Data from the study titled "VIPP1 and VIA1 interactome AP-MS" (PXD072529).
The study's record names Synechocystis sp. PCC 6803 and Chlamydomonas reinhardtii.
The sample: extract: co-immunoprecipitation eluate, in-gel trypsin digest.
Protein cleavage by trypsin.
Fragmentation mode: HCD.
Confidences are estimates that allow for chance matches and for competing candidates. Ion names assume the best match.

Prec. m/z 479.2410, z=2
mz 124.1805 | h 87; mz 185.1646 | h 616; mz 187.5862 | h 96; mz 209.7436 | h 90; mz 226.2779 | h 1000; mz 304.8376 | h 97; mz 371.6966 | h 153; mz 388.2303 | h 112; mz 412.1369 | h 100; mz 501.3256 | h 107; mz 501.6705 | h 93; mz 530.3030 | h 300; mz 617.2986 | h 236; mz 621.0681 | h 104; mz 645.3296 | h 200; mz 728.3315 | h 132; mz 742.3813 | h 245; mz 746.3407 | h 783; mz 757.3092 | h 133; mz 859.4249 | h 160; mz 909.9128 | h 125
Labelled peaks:
y4: 388.2303
y6 +AA: 530.3030
y7 +D: 645.3296
y8 +P: 742.3813
y8++: 371.6966
Candidates:
  GGTPDAAAAAR (0.90)
PTMs: none | Backbone bonds with an ion: 4 of 10 | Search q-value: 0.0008 | From protein: CP-type G domain-containing protein (CHLRE_12g533050v5, A0A2K3D4Y7) | Residues: 422-432 | Taxon: Chlamydomonas reinhardtii | Stretches of unproven order: G1-T3, A8-R11